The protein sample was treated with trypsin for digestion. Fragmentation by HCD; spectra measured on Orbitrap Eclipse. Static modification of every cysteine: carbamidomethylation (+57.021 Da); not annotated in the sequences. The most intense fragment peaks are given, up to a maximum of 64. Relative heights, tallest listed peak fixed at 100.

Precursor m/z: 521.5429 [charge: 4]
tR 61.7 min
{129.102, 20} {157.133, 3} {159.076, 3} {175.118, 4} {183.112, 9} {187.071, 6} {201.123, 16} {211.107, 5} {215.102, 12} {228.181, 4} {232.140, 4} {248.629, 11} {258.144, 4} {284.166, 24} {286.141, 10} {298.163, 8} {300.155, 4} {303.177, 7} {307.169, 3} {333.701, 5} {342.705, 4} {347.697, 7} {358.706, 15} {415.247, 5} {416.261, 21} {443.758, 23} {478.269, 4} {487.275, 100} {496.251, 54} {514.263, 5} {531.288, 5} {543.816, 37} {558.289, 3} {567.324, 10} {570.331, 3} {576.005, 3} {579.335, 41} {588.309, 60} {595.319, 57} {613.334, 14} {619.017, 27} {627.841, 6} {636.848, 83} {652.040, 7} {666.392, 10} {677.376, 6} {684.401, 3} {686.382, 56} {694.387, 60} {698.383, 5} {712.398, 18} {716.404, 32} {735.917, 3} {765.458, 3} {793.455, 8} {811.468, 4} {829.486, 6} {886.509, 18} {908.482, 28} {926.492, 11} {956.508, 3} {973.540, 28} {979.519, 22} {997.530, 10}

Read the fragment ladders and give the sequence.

Precursor (4+) at m/z 521.5429: neutral mass 2082.142 Da.

We read the y series from the C-terminus, starting from water plus a proton (19.018):
y1 175.118: +156.100 = R
y2 232.140: +57.022 = G
y3 303.177: +71.037 = A
y4 416.261: +113.084 = L/I
y5 531.288: +115.027 = D
y6 588.309: +57.021 = G
y7 716.404: +128.095 = K
y8 829.486: +113.082 = L/I
y9 886.509: +57.023 = G
y10 973.540: +87.031 = S
Step from the final y ion to the whole peptide (MH+): 1109.61 = a gap of unknown composition

b-ion series, N-terminus onward, starting at 1.007 (a proton):
b 514.263: +513.256 = a gap of unknown composition
b 613.334: +99.071 = V
b 712.398: +99.064 = V
b 811.468: +99.070 = V
b 926.492: +115.024 = D
b 997.530: +71.038 = A

The complement of y 973.540 lies 113.09 from b 997.530: L/I

What the steps support is <513.256>VVVDALSGLKGDLAGR; they leave the rest open. Leu and Ile weigh the same, so both are written L.

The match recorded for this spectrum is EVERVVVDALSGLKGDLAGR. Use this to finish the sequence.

513.256 Da is EVER, whose residues add up to 513.255.
The peptide's calculated mass is 2082.143 Da.

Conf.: 0.99
Peaks accounted for: internal DA-CO (159.076); y1 (175.118); internal DA (187.071); a2 (201.123); b2-H2O (211.107); internal VD (215.102); y2 (232.140); b4-H2O++ (248.629); internal LSG (258.144); internal VDA (286.141); b5-H2O++ (298.163); internal DAL (300.155); y3 (303.177); b5++ (307.169); b6-H2O++ (347.697); y7++ (358.706); y8++ (415.247); y4 (416.261); y9++ (443.758); y10-H2O++ (478.269); y10++ (487.275); b4-H2O (496.251); b4 (514.263); y5 (531.288); y11++ (543.816); y12-H2O++ (570.331); y17+++ (576.005); y12++ (579.335); y6 (588.309); b5-H2O (595.319); b5 (613.334); y18+++ (619.017); b12++ (627.841); y13++ (636.848); y19+++ (652.040); y14-H2O++ (677.376); a6 (684.401); y14++ (686.382); b6-H2O (694.387); b6 (712.398); y7 (716.404); y15++ (735.917); b7-H2O (793.455); b7 (811.468); y8 (829.486); y9 (886.509); b8-H2O (908.482); b8 (926.492); y10-NH3 (956.508); y10 (973.540); b9-H2O (979.519); b9 (997.530)